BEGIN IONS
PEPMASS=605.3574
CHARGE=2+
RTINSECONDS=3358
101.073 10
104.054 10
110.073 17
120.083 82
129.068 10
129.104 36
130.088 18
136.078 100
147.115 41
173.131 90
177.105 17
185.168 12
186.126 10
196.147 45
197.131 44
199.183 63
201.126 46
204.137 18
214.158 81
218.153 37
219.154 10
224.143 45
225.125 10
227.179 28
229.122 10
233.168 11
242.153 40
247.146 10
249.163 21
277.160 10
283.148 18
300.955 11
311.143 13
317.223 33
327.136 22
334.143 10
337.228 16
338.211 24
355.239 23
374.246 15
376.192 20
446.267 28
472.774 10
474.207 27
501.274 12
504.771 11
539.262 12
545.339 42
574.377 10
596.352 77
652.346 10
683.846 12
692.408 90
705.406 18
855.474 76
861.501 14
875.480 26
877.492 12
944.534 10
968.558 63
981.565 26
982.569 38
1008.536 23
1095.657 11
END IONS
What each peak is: y1 at 147.115; y2 at 218.153; y3 at 317.223; y4 at 446.267; y5 at 545.339; y6 at 692.408; y7 at 855.474; y8 at 968.558; b2 at 242.153; b3 at 355.239; y1-H2O at 129.104; y1-NH3 at 130.088; y2-NH3 at 201.126; b2-H2O at 224.143; b2-NH3 at 225.125; b3-H2O at 337.228; b3-NH3 at 338.211; b4-NH3 at 501.274; b7-H2O at 875.480; a1 at 101.073; a2 at 214.158; p-H2O 2+ at 596.352; int. LL-CO at 199.183; int. FV-CO at 219.154; int. LL at 227.179; int. VE at 229.122; int. FV at 247.146; int. LY-CO at 249.163; int. LY at 277.160; int. YF-CO at 283.148; int. YF at 311.143; int. FVE at 376.192; int. YFVE at 539.262; F immonium at 120.083; Y immonium at 136.078
Potential peptides:
#1 QLLYFVEVAK, 0.99
Chemical formula: C59H92N12O15; Theoretical neutral mass: 1208.6805 Da; Cleavages seen: 8 of 9; Protein: LysR family transcriptional regulator (gltC, A0A1D2KXY6); Order not shown by the fragments: Q1-L2
Likely also present: SIM[Oxidation]GVMSLGIGK, 2+, precursor 604.83. Ions: y2 at 204.137; y4 at 374.246; y7 at 705.406; y9 at 861.501; y10 at 1008.536

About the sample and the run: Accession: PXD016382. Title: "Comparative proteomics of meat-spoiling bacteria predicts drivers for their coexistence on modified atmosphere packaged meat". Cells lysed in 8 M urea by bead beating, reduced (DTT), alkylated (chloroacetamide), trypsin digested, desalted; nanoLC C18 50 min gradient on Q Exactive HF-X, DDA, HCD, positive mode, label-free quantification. Sample details: material: bacterial cells; medium: meat simulation medium; time: exponential growth phase. The protease used was trypsin. Spectra from Q Exactive HF-X, fragmentation method HCD.